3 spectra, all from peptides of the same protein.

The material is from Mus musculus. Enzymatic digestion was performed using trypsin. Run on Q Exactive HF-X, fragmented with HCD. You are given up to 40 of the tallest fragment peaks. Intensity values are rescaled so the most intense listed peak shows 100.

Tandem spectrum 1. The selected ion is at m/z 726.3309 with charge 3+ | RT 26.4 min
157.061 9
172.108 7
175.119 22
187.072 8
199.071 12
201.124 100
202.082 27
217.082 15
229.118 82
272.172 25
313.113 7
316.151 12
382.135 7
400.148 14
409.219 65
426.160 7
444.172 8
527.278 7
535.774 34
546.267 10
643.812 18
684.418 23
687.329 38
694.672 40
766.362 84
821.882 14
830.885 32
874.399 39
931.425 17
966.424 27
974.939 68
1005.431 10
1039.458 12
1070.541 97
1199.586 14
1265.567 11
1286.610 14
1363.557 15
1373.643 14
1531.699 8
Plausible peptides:
1) VESNSEGTSSEPCADRPNAVK (confidence 99%)
Fragment annotation: 201.12 = a2, 1070.54 = y10, 766.36 = y15^2, 229.12 = b2, 974.94 = y19^2, 874.40 = y17^2, 687.33 = y13^2, 535.77 = y10^2, 830.89 = y16^2, 202.08 = internal-SN, 684.42 = y6, 643.81 = y12^2, 931.43 = y18^2, 217.08 = internal-ES, 821.88 = y16-H2O^2, 1373.64 = y13, 1286.61 = y12, 1199.59 = y11, 199.07 = internal-ES-H2O, 316.15 = b3, 1039.46 = y20^2, 187.07 = internal-EG

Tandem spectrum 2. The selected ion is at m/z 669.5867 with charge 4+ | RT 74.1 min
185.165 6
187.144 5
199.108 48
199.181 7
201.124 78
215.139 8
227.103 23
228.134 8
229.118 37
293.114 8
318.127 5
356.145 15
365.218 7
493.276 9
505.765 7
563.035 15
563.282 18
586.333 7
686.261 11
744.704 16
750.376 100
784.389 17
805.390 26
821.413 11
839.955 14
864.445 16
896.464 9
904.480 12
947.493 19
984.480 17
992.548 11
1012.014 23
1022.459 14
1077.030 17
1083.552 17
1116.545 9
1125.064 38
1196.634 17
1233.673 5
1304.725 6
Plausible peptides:
1) VEPTPEESQDMKALQKELEQFAK (confidence 99%)
Fragment annotation: 750.38 = y19^3, 201.12 = a2, 199.11 = internal-PT, 1125.06 = y19^2, 229.12 = b2, 1012.01 = y17^2, 227.10 = internal-EP, 947.49 = y16^2, 864.45 = y7, 356.15 = internal-PEE, 839.96 = y14^2, 992.55 = y8, 686.26 = internal-PEESQD, 493.28 = y4, 1116.55 = y19-NH3^2, 365.22 = y3, 1304.73 = y11, 1233.67 = y10

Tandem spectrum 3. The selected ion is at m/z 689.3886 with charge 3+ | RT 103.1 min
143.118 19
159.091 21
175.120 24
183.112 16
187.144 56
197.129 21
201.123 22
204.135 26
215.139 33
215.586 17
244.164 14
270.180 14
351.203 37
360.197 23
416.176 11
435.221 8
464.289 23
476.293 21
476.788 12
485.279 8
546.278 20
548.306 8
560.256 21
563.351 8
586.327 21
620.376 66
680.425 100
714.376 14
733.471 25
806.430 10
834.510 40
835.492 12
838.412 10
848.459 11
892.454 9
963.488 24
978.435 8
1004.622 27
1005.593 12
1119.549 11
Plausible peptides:
1) ITLGYTQADVGLTLGVLFGK (confidence 99%)
Fragment annotation: 620.38 = y6, 187.14 = a2, 834.51 = y8, 351.20 = y3, 215.14 = b2, 1004.62 = y10, 204.14 = y2, 733.47 = y7, 963.49 = b9, 464.29 = y4, 197.13 = b2-H2O, 270.18 = internal-VGL, 1119.55 = b11, 848.46 = b8, 416.18 = internal-TQAD, 548.31 = b5, 563.35 = y5

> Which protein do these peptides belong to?
POU domain, class 5, transcription factor 1 (Pou5f1, P20263).

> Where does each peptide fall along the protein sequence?
VESNSEGTSSEPCADRPNAVK (98-118), VEPTPEESQDMKALQKELEQFAK (122-144), ITLGYTQADVGLTLGVLFGK (151-170).

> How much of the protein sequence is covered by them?
Out of 352 residues, 64; that is 18%.